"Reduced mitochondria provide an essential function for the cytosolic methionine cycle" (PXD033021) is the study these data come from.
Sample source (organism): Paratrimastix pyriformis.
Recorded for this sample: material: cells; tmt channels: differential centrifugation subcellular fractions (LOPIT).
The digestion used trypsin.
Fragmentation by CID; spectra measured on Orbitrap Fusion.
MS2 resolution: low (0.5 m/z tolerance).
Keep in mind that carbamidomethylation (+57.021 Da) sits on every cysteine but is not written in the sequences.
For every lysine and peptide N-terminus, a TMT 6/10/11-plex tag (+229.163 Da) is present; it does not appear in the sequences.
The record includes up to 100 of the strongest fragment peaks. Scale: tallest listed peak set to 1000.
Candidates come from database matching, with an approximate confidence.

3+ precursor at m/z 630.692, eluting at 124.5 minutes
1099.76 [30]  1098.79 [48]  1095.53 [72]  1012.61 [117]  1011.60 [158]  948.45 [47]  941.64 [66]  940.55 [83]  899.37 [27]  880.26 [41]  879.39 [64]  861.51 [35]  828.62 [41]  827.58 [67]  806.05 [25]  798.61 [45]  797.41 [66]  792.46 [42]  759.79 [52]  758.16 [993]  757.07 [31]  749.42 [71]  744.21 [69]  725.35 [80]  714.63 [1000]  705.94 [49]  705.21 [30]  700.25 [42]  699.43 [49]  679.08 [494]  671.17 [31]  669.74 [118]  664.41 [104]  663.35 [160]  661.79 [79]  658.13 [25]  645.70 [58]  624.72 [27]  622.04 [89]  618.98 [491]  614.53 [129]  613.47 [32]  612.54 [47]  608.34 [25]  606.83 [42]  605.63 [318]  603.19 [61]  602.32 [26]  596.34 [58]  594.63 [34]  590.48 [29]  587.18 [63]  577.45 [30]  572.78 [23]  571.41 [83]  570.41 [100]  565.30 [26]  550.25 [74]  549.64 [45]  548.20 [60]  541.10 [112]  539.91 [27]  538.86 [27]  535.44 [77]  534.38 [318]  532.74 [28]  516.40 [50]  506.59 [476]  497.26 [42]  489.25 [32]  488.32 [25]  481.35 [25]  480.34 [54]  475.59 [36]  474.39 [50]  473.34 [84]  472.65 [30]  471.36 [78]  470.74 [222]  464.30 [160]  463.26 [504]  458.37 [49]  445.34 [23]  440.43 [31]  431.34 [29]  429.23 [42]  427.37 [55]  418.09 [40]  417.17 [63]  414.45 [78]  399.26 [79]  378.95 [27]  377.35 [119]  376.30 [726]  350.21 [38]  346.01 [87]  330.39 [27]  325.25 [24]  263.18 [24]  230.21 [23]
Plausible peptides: {"DLLQQLASEEASK": "99%"}
Modifications: only the fixed ones; Share of listed intensity explained: 61%; Cleavages seen: 9 of 12; Measured neutral mass: 1889.054 Da
Explained peaks: 376.30 is y1+, 377.35 is y1+ isotope, 445.34 is y2-H2O+, 458.37 is b2+, 463.26 is y2+, 464.30 is y2+ isotope, 470.74 is b6++, 506.59 is b7++, 534.38 is y3+, 535.44 is y3+ isotope, 541.10 is b8-H2O++, 596.34 is y9++, 605.63 is b9-H2O++, 614.53 is b9++, 663.35 is y4+, 679.08 is b10++, 699.43 is b4+, 714.63 is b11++, 758.16 is b12++, 792.46 is y5+, 879.39 is y6+, 880.26 is y6+ isotope, 940.55 is b6+, 1011.60 is b7+, 1012.61 is b7+ isotope